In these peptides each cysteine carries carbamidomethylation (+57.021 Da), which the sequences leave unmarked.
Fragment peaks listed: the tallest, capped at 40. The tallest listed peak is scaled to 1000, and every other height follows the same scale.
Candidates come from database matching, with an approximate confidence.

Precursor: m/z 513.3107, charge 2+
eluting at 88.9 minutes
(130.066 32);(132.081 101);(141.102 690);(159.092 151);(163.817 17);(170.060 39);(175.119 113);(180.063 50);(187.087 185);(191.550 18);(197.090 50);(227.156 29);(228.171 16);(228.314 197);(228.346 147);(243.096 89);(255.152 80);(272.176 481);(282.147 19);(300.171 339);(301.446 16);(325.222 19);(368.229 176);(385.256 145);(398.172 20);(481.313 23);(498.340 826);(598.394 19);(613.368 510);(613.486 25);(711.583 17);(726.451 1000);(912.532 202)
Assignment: LWIDLPIR, 99%
Matched intensity: 68%; Cleavages seen: 6 of 7; From protein: Tfp pilus assembly protein PilE (NCTC10529_00976, A0AAX2J342); Position in protein: 60-67; Organism: Kingella kingae; Measured neutral mass: 1024.607 Da; Residues the ladder does not order: P6-I7
Fragment assignments: 159.092: imm W, 175.119: y1, 272.176: a2, 300.171: b2, 368.229: y3-NH3, 385.256: y3, 481.313: y4-NH3, 498.340: y4, 613.368: y5, 726.451: y6, 912.532: y7

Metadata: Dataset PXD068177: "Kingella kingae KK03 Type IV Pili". The sample derives from Kingella kingae PYKK081. Pili sheared from plate-grown bacteria, ultracentrifuged and ammonium sulfate precipitated; PreOmics iST in-solution LysC/trypsin digestion; nano UPLC on Orbitrap Exploris 480, data-dependent acquisition; MaxQuant search. Recorded for this sample: strain: KK03; genotype: wild type; material: purified type IV pili; medium: chocolate agar. Protease used: trypsin. The experiment used Orbitrap Exploris 480 as its mass spectrometer.